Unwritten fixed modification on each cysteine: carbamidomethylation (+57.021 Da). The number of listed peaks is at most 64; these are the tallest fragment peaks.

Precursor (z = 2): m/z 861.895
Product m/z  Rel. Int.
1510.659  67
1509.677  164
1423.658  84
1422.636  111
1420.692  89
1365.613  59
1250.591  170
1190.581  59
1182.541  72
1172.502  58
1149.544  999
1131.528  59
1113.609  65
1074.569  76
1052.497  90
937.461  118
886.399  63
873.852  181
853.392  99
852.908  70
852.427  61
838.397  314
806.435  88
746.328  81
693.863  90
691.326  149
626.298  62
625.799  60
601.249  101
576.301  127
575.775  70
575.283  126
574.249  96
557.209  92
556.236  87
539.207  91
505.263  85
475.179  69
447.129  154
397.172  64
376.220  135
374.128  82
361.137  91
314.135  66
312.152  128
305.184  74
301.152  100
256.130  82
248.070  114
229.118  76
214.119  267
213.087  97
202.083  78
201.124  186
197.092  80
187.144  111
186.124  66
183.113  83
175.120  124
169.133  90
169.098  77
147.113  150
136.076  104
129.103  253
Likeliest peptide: VNSGDTPDVFDAEAGTK [very strong, 99%]
Formula: C72H111N19O30 | Theoretical neutral mass: 1721.7744 Da | Share of listed intensity explained: 58% | Bonds covered: 14 of 16 | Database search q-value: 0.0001 | Neutral mass: 1721.775 Da | Stretches of unproven order: V1-N2, G15-T16
Marked peaks:
| m/z | ion |
|---|---|
| 129.10 | y1-H2O |
| 147.11 | y1 |
| 186.12 | a2 |
| 197.09 | b2-NH3 |
| 202.08 | internal NS |
| 213.09 | internal PD |
| 214.12 | b2 |
| 301.15 | b3 |
| 305.18 | y3 |
| 314.14 | internal DTP |
| 361.14 | internal SGDT |
| 374.13 | internal NSGD |
| 376.22 | y4 |
| 505.26 | y5 |
| 556.24 | b6-H2O |
| 574.25 | b6 |
| 576.30 | y6 |
| 625.80 | y12^2+ |
| 626.30 | y12^2+ 13C |
| 691.33 | y7 |
| 746.33 | y15-H2O^2+ |
| 838.40 | y8 |
| 937.46 | y9 |
| 1052.50 | y10 |
| 1131.53 | y11-H2O |
| 1149.54 | y11 |
| 1250.59 | y12 |
| 1365.61 | y13 |
| 1422.64 | y14 |
| 1509.68 | y15 |

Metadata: enzyme=trypsin.